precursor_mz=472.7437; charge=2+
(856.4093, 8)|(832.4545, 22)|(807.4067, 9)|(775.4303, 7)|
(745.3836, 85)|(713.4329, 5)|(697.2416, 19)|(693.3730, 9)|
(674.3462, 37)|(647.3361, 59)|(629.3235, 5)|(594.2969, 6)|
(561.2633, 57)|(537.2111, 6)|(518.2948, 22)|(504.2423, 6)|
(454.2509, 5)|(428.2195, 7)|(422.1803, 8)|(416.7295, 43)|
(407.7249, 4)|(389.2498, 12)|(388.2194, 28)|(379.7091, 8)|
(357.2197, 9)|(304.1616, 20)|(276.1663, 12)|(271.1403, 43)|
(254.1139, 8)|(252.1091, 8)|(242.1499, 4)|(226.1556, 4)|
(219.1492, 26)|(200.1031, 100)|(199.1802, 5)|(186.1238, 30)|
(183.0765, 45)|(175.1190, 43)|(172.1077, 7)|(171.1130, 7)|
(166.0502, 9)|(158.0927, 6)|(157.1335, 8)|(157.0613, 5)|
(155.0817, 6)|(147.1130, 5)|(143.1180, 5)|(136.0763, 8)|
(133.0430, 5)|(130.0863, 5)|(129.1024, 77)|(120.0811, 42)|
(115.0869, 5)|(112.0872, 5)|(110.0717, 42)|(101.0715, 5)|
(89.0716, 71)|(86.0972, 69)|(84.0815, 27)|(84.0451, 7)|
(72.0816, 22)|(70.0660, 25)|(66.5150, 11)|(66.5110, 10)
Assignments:
84.0451 → imm. E-H2O
86.0972 → imm. L/I
101.0715 → imm. Q
112.0872 → imm. R-NH3
158.0927 → y_1-NH3
172.1077 → a_2
175.1190 → y_1
183.0765 → b_2-NH3
200.1031 → b_2
242.1499 → int. ALG
254.1139 → b_3-NH3
271.1403 → b_3
304.1616 → y_2
428.2195 → y_8-H2O++
504.2423 → y_4
561.2633 → y_5
674.3462 → y_6
745.3836 → y_7
856.4093 → y_8-NH3
Top hit: AQALGAEER
Reliability: near certain
Formula: C38H65N13O15
Calculated monoisotopic mass: 943.4723 Da
Precursor mass error: +0.6 ppm
Intensity explained: 42%
Bond coverage: 6 of 8
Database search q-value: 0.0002
From protein: Dipeptidyl-peptidase (MXAN_2498, Q1D9F6)
Location: 459-467
Species: Myxococcus xanthus
Precursor neutral mass: 943.473 Da
Order not shown by the fragments: A1-Q2, A6-E7
Probably mixed in: LGKEEITR [z=2] - b_2 171.1130, y_2 276.1663, y_3 389.2498, y_4 518.2948, y_5 647.3361, y_6 775.4303, y_7 832.4545

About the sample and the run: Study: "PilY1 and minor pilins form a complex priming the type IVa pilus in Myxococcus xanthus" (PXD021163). Sample organism: Myxococcus xanthus DK 1622. Experimental condition: strain: DK1622 derivative. Digestion was done with trypsin. Recorded on Q Exactive.